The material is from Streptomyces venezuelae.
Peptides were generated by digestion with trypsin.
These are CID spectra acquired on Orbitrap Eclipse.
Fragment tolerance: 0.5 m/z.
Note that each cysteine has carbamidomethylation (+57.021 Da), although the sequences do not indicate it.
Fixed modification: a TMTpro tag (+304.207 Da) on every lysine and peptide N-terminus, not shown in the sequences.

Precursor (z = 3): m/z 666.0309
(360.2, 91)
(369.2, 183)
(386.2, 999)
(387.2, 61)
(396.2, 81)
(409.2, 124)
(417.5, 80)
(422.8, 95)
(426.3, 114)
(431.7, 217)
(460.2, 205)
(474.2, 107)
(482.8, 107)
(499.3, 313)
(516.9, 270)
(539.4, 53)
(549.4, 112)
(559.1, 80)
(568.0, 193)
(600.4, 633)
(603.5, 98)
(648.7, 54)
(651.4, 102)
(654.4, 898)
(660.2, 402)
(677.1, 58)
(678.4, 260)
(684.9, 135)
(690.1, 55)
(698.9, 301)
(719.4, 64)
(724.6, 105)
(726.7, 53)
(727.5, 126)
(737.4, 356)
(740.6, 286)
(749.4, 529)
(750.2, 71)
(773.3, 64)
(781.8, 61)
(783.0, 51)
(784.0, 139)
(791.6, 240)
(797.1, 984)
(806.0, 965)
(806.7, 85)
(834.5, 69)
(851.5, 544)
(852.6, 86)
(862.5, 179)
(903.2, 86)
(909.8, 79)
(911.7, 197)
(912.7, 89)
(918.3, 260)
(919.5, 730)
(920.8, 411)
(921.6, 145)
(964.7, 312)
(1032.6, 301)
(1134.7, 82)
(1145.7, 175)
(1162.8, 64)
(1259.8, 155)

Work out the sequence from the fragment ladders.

The 3+ precursor ion, m/z 666.0309, has neutral mass 1995.071 Da.

For the y series, read from the C-terminus and start from water plus a proton (19.018):
y ion 386.2: +367.2 = an unassigned stretch
y ion 499.3: +113.1 = L/I
y ion 600.4: +101.1 = T
y ion 737.4: +137.0 = H
y ion 851.5: +114.1 = N
y ion 964.7: +113.2 = L/I
y ion 1134.7: +170.0 = a gap that may be A + V, or G + L/I (this step gives no order)
From the last y ion to the intact peptide (MH+): 861.4 = an unassigned stretch

b ions: N-terminus first, starting mass one proton (1.007):
b2 549.4: +548.4 = a gap that may be D + E, or F + P, or L/I + M, or M(+15.99) + P, after taking off the terminal +304.21 (this step gives no order)
b3 678.4: +129.0 = E
b4 791.6: +113.2 = L/I
b5 862.5: +70.9 = A
b6 919.5: +57.0 = G
b7 1032.6: +113.1 = L/I
b8 1145.7: +113.1 = L/I
b9 1259.8: +114.1 = N

Together the steps give [548.4]ELAGLLNHTL[367.2], with each open stretch written as its mass. L stands for leucine or isoleucine, which have the same mass.

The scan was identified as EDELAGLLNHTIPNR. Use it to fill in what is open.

548.4: [TMTpro]-ED, 548.277 by calculation
367.2: PNR, 367.197 by calculation
Whole peptide: calculated 1995.071 Da, measured 1995.071.

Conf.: high, 99%
Assigned peaks: y3 (386.2) | y4 (499.3) | y5 (600.4) | y6 (737.4) | y7 (851.5) | y7++ (426.3) | y8 (964.7) | y8++ (482.8) | y9++ (539.4) | y10 (1134.7) | y10++ (568.0) | y11++ (603.5) | y13++ (724.6) | y14++ (781.8) | b2 (549.4) | b3 (678.4) | b4 (791.6) | b5 (862.5) | b6 (919.5) | b7 (1032.6) | b7++ (516.9) | b8 (1145.7) | b9 (1259.8) | b10++ (698.9) | b11++ (749.4) | b12++ (806.0) | b14++ (911.7) | y6-H2O (719.4) | b10-H2O++ (690.1) | b11-H2O++ (740.6) | b12-H2O++ (797.1) | y3-NH3 or y6++ (369.2) | y3 isotope (387.2) | y7 isotope (852.6)